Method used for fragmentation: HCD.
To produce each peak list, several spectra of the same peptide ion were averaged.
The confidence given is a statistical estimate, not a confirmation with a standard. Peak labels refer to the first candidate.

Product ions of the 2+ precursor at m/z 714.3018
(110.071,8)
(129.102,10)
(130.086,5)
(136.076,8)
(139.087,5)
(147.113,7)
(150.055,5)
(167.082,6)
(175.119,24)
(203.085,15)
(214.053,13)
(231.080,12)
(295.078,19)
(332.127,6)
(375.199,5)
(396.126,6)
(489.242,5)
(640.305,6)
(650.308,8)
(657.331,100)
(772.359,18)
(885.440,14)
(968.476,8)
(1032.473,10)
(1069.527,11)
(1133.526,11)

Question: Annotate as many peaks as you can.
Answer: {"175.119": "y1 +R", "375.199": "y3 +AE", "489.242": "y4 +N", "657.331": "y6 +PA", "772.359": "y7 +D", "885.440": "y8 +L", "1032.473": "y9 +M(ox)", "1133.526": "y10 +T", "295.078": "b2 +M(ox)M(ox)", "396.126": "b3 +T", "640.305": "y6-NH3", "968.476": "y9-CH4SO", "1069.527": "y10-CH4SO", "231.080": "b2-CH4SO", "332.127": "b3-CH4SO"}

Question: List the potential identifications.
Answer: M(ox)M(ox)TM(ox)LDPANAER
Probability correct: 99%
Competing matches: nothing close

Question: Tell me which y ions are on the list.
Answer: y1, y3, y4, y6, y7, y8, y9 and y10.

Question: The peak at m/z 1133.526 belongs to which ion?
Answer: The peak at m/z 1133.526 is the ion y10, which here means the last 10 residues (TMLDPANAER), charge 1+.